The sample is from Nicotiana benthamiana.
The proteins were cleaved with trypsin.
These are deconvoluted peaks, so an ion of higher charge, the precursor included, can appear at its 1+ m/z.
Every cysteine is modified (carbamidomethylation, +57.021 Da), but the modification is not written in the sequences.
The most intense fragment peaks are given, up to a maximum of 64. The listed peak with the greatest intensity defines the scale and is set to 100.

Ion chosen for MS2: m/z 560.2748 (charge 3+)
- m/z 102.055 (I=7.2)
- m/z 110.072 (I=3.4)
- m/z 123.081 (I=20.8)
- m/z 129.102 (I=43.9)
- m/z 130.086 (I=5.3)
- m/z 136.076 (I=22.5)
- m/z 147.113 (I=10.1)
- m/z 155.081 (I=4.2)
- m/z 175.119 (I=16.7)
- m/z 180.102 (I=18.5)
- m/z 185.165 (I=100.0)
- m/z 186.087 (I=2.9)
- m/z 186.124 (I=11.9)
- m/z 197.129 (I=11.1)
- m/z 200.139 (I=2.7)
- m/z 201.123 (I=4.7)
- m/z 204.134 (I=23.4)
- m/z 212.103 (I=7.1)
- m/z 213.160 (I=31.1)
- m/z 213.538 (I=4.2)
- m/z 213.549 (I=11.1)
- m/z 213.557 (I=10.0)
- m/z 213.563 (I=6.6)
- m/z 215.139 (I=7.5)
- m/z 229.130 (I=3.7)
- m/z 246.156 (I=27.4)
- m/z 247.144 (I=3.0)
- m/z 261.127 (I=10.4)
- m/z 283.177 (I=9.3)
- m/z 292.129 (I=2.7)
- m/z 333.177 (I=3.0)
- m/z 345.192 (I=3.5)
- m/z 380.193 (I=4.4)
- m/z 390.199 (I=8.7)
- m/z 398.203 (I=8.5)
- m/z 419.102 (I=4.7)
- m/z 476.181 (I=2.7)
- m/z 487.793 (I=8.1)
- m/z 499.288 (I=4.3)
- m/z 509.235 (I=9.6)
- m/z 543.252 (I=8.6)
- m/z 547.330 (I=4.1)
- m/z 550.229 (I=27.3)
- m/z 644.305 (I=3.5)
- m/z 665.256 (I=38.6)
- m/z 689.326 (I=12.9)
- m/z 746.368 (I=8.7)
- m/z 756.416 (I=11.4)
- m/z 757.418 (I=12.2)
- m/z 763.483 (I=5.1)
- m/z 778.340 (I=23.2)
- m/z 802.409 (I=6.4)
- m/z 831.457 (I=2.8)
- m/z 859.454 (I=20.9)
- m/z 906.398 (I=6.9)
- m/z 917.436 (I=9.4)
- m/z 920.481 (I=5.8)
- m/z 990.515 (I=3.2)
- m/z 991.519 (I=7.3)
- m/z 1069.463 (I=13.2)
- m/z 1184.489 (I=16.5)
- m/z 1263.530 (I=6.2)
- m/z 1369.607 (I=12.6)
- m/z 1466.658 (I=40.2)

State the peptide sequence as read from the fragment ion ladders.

The precursor sits at m/z 560.2748 with charge 3+, so the neutral mass is 1677.803 Da.

The y ions, taken from the C-terminus, build up from water plus a proton (19.018):
y1 147.113: +128.095 = K
y2 204.134: +57.021 = G
y3 333.177: +129.043 = E
y4 390.199: +57.022 = G
y5 550.229: +160.030 = C(+57.02)
y6 665.256: +115.027 = D
y7 778.340: +113.084 = L/I
y8 906.398: +128.058 = Q
y9 1069.463: +163.065 = Y
y10 1184.489: +115.026 = D
y12 1369.607: +185.118 = tentatively G + K, order unknown
y13 1466.658: +97.051 = P
Delta mass, final y ion to intact peptide (MH+): 212.15 = tentatively L/I + V, order unknown

Partial sequence: {212.15}P{185.118}DYQLDCGEGK. L is written for L/I.

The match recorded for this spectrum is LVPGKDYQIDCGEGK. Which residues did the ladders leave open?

212.15 Da is LV, whose residues add up to 212.152.
185.118 Da is GK, whose residues add up to 185.116.
Whole peptide: calculated 1677.803 Da, measured 1677.803.

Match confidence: almost certain, 99%
Labelled peaks: imm. E 102.055; y1-H2O 129.102; y1-NH3 130.086; imm. Y 136.076; y1 147.113; int. PG 155.081; a2 185.165; y2-H2O 186.124; int. VP 197.129; y2 204.134; b2 213.160; int. PGK 283.177; int. YQ 292.129; y3 333.177; y4 390.199; int. PGKD 398.203; y5 550.229; y6 665.256; int. PGKDYQ 689.326; y7 778.340; y8 906.398; y9 1069.463; y10 1184.489; y12 1369.607; y13 1466.658